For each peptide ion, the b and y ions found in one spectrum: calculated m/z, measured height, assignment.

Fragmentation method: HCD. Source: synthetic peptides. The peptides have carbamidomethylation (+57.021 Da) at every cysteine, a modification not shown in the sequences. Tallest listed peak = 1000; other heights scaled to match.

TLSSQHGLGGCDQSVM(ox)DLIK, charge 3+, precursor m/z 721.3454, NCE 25
BEGIN PEAKS
(147.113,75) = y(1)
(187.144,614) = y(3)^2+
(215.139,232) = b(2)
(260.197,33) = y(2)
(302.171,35) = b(3)
(373.281,11) = y(3)
(475.255,38) = y(8)^2+
(488.308,17) = y(4)
(532.768,13) = y(9)^2+
(607.267,39) = b(12)^2+
(612.784,39) = y(10)^2+
(635.343,84) = y(5)
(654.321,14) = b(6)
(669.805,40) = y(12)^2+
(671.296,38) = b(13)^2+
(714.812,39) = b(14)^2+
(734.412,97) = y(6)
(821.444,231) = y(7)
(823.387,36) = y(15)^2+
(824.426,84) = b(8)
(881.448,32) = b(9)
(887.417,10) = y(16)^2+
(895.378,14) = b(17)^2+
(930.933,81) = y(17)^2+
(938.469,50) = b(10)
(949.502,63) = y(8)
(951.920,16) = b(18)^2+
(974.449,1000) = y(18)^2+
(1064.529,71) = y(9)
(1098.500,14) = b(11)
(1213.527,47) = b(12)
(1338.603,26) = y(12)
END PEAKS

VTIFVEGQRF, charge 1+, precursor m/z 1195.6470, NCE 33
BEGIN PEAKS
(201.123,66) = b(2)
(314.207,97) = b(3)
(322.187,91) = y(2)
(461.276,481) = b(4)
(507.267,1000) = y(4)
(560.344,171) = b(5)
(636.310,85) = y(5)
(689.387,76) = b(6)
(882.447,82) = y(7)
(1030.568,407) = b(9)
END PEAKS

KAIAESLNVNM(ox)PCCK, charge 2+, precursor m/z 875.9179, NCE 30
BEGIN PEAKS
(147.113,111) = y(1)
(307.143,130) = y(2)
(313.223,323) = b(3)
(384.261,256) = b(4)
(513.303,283) = b(5)
(564.227,1000) = y(4)
(600.335,80) = b(6)
(713.419,249) = b(7)
(825.305,416) = y(6)
(827.462,78) = b(8)
(924.374,118) = y(7)
(926.531,341) = b(9)
(1038.417,337) = y(8)
(1187.609,264) = b(11)
(1238.533,320) = y(10)
(1367.575,136) = y(11)
(1438.612,343) = y(12)
END PEAKS

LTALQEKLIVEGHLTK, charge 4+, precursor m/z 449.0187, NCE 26
BEGIN PEAKS
(147.113,138) = y(1)
(215.139,542) = b(2)
(248.160,153) = y(2)
(249.655,67) = y(4)^2+
(278.166,188) = y(5)^2+
(286.176,77) = b(3)
(342.687,57) = y(6)^2+
(361.245,99) = y(3)
(379.905,9) = y(10)^3+
(392.222,299) = y(7)^2+
(392.732,143) = b(7)^2+
(399.260,20) = b(4)
(448.764,306) = y(8)^2+
(449.274,793) = b(8)^2+
(465.605,115) = y(12)^3+
(498.303,94) = y(4)
(503.300,636) = y(13)^3+
(505.306,53) = y(9)^2+
(505.816,38) = b(9)^2+
(526.979,983) = y(14)^3+
(527.319,970) = b(5)
(549.654,39) = b(15)^3+
(555.325,640) = y(5)
(560.661,837) = y(15)^3+
(569.353,159) = y(10)^2+
(633.874,351) = y(11)^2+
(684.367,939) = y(6)
(697.904,888) = y(12)^2+
(716.912,38) = b(13)^2+
(754.446,1000) = y(13)^2+
(783.436,929) = y(7)
(784.456,652) = b(7)
(789.964,156) = y(14)^2+
(896.520,228) = y(8)
(897.540,295) = b(8)
(1009.604,121) = y(9)
(1010.624,83) = b(9)
(1137.699,19) = y(10)
(1266.742,19) = y(11)
END PEAKS

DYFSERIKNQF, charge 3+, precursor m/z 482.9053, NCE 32
BEGIN PEAKS
(166.086,562) = y(1)
(279.098,182) = b(2)
(294.145,77) = y(2)
(408.188,64) = y(3)
(511.275,873) = y(8)^2+
(536.283,49) = y(4)
(584.809,1000) = y(9)^2+
(666.341,74) = y(10)^2+
(934.510,59) = y(7)
(1021.543,98) = y(8)
END PEAKS

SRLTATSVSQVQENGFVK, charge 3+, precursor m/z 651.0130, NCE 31
BEGIN PEAKS
(147.113,373) = y(1)
(197.128,82) = y(3)^2+
(246.181,202) = y(2)
(393.250,45) = y(3)
(408.732,74) = b(8)^2+
(411.211,53) = y(7)^2+
(450.271,251) = y(4)
(452.248,213) = b(9)^2+
(458.272,86) = b(4)
(516.278,85) = b(10)^2+
(529.309,100) = b(5)
(564.314,261) = y(5)
(565.812,110) = b(11)^2+
(630.357,218) = b(6)
(693.357,383) = y(6)
(694.362,275) = b(13)^2+
(717.389,1000) = b(7)
(816.457,655) = b(8)
(821.415,774) = y(7)
(903.489,301) = b(9)
(920.484,645) = y(8)
(1031.548,697) = b(10)
(1048.542,132) = y(9)
(1130.616,82) = b(11)
(1135.574,261) = y(10)
END PEAKS

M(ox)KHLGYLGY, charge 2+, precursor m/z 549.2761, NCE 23
BEGIN PEAKS
(182.081,400) = y(1)
(239.103,811) = y(2)
(276.138,141) = b(2)
(352.187,264) = y(3)
(373.686,75) = b(6)^2+
(413.197,69) = b(3)
(430.228,1000) = b(7)^2+
(458.739,762) = b(8)^2+
(515.250,52) = y(4)
(526.281,316) = b(4)
(572.271,126) = y(5)
(583.302,103) = b(5)
(746.365,432) = b(6)
(822.414,166) = y(7)
(859.449,639) = b(7)
(916.471,366) = b(8)
END PEAKS

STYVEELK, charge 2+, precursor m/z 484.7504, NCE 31
BEGIN PEAKS
(147.113,192) = y(1)
(189.087,422) = b(2)
(260.197,235) = y(2)
(352.150,49) = b(3)
(389.239,95) = y(3)
(390.711,106) = y(6)^2+
(441.234,45) = y(7)^2+
(451.219,15) = b(4)
(518.282,441) = y(4)
(617.350,654) = y(5)
(780.414,1000) = y(6)
(881.461,67) = y(7)
END PEAKS

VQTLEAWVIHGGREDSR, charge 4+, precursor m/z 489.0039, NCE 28
BEGIN PEAKS
(175.119,21) = y(1)
(228.134,343) = b(2)
(262.151,659) = y(2)
(305.146,76) = y(8)^3+
(329.182,57) = b(3)
(342.841,34) = y(9)^3+
(360.175,6) = y(6)^2+
(375.863,45) = y(10)^3+
(377.178,10) = y(3)
(388.686,128) = y(7)^2+
(437.890,69) = y(11)^3+
(457.215,342) = y(8)^2+
(461.569,101) = y(12)^3+
(504.583,71) = y(13)^3+
(513.757,473) = y(9)^2+
(542.278,70) = y(14)^3+
(563.292,479) = y(10)^2+
(575.960,130) = y(15)^3+
(618.647,8) = y(16)^3+
(642.346,23) = b(6)
(656.331,542) = y(11)^2+
(691.850,644) = y(12)^2+
(756.371,1000) = y(13)^2+
(812.913,90) = y(14)^2+
(828.425,18) = b(7)
(863.437,8) = y(15)^2+
END PEAKS

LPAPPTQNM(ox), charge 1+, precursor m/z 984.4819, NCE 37
BEGIN PEAKS
(166.053,54) = y(1)
(211.144,281) = b(2)
(280.096,164) = y(2)
(282.181,160) = b(3)
(379.234,251) = b(4)
(408.155,62) = y(3)
(476.287,22) = b(5)
(509.202,61) = y(4)
(577.334,36) = b(6)
(606.255,246) = y(5)
(703.308,1000) = y(6)
(705.393,66) = b(7)
(819.436,11) = b(8)
(871.398,12) = y(8)
END PEAKS